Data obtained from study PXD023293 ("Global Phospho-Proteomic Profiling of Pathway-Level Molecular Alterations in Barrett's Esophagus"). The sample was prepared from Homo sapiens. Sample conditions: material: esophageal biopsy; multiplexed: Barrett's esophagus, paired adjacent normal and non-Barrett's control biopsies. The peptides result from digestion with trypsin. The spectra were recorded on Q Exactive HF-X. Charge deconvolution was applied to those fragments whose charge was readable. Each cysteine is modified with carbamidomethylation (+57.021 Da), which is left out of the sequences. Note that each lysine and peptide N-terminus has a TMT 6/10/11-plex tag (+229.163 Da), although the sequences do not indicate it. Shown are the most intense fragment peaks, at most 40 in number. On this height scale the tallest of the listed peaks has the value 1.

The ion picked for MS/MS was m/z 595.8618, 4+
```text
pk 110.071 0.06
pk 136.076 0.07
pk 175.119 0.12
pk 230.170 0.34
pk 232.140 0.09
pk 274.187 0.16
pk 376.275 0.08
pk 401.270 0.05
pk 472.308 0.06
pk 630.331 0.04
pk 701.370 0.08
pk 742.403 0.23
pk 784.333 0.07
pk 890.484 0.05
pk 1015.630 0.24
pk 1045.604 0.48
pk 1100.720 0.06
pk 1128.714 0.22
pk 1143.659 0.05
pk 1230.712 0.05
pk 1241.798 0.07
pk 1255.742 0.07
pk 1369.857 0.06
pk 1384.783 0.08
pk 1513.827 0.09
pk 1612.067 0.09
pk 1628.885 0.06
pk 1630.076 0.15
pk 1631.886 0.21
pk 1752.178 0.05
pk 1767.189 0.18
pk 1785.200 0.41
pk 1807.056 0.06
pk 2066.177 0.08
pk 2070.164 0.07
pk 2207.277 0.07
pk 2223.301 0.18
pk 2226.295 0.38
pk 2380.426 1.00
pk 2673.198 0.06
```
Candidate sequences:
- KLEEEGEQFVKK, 60%
Neutral mass: 2379.418 Da
Peak identities: 376.275 y(1), 2380.426 parent, 230.170 cleaved tag